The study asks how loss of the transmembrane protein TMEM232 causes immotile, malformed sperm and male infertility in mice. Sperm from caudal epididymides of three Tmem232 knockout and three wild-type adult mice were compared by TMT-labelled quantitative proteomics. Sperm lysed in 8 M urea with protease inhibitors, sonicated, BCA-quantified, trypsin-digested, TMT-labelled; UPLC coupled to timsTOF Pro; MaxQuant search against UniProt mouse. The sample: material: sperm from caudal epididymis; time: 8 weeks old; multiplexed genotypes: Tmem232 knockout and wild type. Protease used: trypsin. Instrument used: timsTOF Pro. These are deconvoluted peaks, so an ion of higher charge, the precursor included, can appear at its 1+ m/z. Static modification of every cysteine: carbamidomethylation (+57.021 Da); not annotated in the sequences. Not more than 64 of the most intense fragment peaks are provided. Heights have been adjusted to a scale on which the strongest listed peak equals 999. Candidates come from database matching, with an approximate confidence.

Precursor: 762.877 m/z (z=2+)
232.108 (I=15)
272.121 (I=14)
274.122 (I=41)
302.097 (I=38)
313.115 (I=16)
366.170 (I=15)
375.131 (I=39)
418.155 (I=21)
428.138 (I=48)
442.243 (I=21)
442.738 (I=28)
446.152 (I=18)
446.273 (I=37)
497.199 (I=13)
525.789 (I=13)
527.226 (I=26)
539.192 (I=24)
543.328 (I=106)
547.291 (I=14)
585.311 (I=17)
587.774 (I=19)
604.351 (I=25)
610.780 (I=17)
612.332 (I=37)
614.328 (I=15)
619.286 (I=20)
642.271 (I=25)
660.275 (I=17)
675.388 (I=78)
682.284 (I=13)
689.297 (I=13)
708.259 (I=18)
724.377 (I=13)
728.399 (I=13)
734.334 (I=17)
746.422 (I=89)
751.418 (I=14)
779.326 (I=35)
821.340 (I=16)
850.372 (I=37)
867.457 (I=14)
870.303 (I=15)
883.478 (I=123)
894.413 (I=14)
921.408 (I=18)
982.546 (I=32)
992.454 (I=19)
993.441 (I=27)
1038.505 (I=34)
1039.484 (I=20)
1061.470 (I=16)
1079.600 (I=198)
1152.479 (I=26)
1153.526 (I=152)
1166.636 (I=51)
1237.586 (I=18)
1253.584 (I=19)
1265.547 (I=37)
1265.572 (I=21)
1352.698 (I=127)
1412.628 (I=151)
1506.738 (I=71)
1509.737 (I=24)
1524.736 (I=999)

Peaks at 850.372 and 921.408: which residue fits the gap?
Measured gap 71.036 versus residue mass 71.037: a match to alanine (A).

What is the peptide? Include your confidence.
{"GDEGSPVHAAACLLK": 0.99}

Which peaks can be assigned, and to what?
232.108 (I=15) [?]
272.121 (I=14) [?]
274.122 (I=41) [?]
302.097 (I=38) [b3]
313.115 (I=16) [?]
366.170 (I=15) [?]
375.131 (I=39) [?]
418.155 (I=21) [a5]
428.138 (I=48) [b5-H2O]
442.243 (I=21) [y8²⁺]
442.738 (I=28) [?]
446.152 (I=18) [b5]
446.273 (I=37) [?]
497.199 (I=13) [?]
525.789 (I=13) [?]
527.226 (I=26) [?]
539.192 (I=24) [?]
543.328 (I=106) [?]
547.291 (I=14) [?]
585.311 (I=17) [?]
587.774 (I=19) [?]
604.351 (I=25) [y5]
610.780 (I=17) [?]
612.332 (I=37) [y12²⁺]
614.328 (I=15) [?]
619.286 (I=20) [?]
642.271 (I=25) [b7]
660.275 (I=17) [?]
675.388 (I=78) [y6]
682.284 (I=13) [?]
689.297 (I=13) [?]
708.259 (I=18) [?]
724.377 (I=13) [?]
728.399 (I=13) [?]
734.334 (I=17) [?]
746.422 (I=89) [y7]
751.418 (I=14) [?]
779.326 (I=35) [b8]
821.340 (I=16) [?]
850.372 (I=37) [b9]
867.457 (I=14) [?]
870.303 (I=15) [?]
883.478 (I=123) [y8]
894.413 (I=14) [?]
921.408 (I=18) [b10]
982.546 (I=32) [y9]
992.454 (I=19) [b11]
993.441 (I=27) [?]
1038.505 (I=34) [?]
1039.484 (I=20) [?]
1061.470 (I=16) [?]
1079.600 (I=198) [y10]
1152.479 (I=26) [b12]
1153.526 (I=152) [?]
1166.636 (I=51) [y11]
1237.586 (I=18) [?]
1253.584 (I=19) [?]
1265.547 (I=37) [b13]
1265.572 (I=21) [?]
1352.698 (I=127) [y13]
1412.628 (I=151) [?]
1506.738 (I=71) [?]
1509.737 (I=24) [?]
1524.736 (I=999) [?]

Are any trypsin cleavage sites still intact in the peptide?
Zero missed sites.

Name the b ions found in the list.
b3, b5, b7, b8, b9, b10, b11, b12 and b13.

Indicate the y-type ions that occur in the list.
y5, y6, y7, y8, y9, y10, y11, y12 and y13.